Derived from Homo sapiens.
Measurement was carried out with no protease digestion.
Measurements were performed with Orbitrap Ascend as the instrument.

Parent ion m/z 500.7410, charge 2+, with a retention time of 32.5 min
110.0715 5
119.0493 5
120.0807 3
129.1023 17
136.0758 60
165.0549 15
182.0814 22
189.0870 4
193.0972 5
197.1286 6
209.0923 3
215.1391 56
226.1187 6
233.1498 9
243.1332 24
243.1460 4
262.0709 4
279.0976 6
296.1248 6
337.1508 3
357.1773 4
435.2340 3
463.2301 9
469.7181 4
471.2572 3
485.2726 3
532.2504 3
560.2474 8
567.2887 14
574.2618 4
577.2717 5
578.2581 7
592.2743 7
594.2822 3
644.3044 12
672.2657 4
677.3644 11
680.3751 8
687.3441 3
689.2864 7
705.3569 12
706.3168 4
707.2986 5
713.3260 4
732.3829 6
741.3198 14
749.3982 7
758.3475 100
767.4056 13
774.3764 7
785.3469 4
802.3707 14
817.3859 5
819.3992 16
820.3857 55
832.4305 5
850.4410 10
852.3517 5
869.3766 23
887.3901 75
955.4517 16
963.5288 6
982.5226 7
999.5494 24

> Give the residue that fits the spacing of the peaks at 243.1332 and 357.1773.
It works out to 114.0441, which fits asparagine (N) (residue mass 114.0429).

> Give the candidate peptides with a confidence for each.
IENKGYNY
Probability correct: 0.99

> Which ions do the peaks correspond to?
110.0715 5 none
119.0493 5 none
120.0807 3 none
129.1023 17 none
136.0758 60 imm. Y
165.0549 15 none
182.0814 22 y(1)
189.0870 4 none
193.0972 5 none
197.1286 6 none
209.0923 3 none
215.1391 56 a(2)
226.1187 6 none
233.1498 9 none
243.1332 24 b(2)
243.1460 4 int(NK)
262.0709 4 none
279.0976 6 y(2)-NH3
296.1248 6 y(2)
337.1508 3 none
357.1773 4 b(3)
435.2340 3 none
463.2301 9 int(NKGY)
469.7181 4 none
471.2572 3 none
485.2726 3 b(4)
532.2504 3 none
560.2474 8 none
567.2887 14 none
574.2618 4 none
577.2717 5 none
578.2581 7 none
592.2743 7 none
594.2822 3 none
644.3044 12 y(5)
672.2657 4 none
677.3644 11 a(6)
680.3751 8 none
687.3441 3 b(6)-H2O
689.2864 7 none
705.3569 12 b(6)
706.3168 4 none
707.2986 5 none
713.3260 4 none
732.3829 6 none
741.3198 14 y(6)-NH3
749.3982 7 none
758.3475 100 y(6)
767.4056 13 none
774.3764 7 none
785.3469 4 none
802.3707 14 b(7)-NH3
817.3859 5 none
819.3992 16 b(7)
820.3857 55 none
832.4305 5 none
850.4410 10 none
852.3517 5 none
869.3766 23 y(7)-H2O
887.3901 75 y(7)
955.4517 16 none
963.5288 6 none
982.5226 7 none
999.5494 24 none

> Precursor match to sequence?
+1.3 ppm, based on a calculated m/z of 500.7404.

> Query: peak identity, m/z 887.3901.
The signal at m/z 887.3901 is annotated y(7): the last 7 residues (ENKGYNY), charge 1+.

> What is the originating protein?
Schlafen family member 5 (SLFN5, Q08AF3), residues 62 to 69.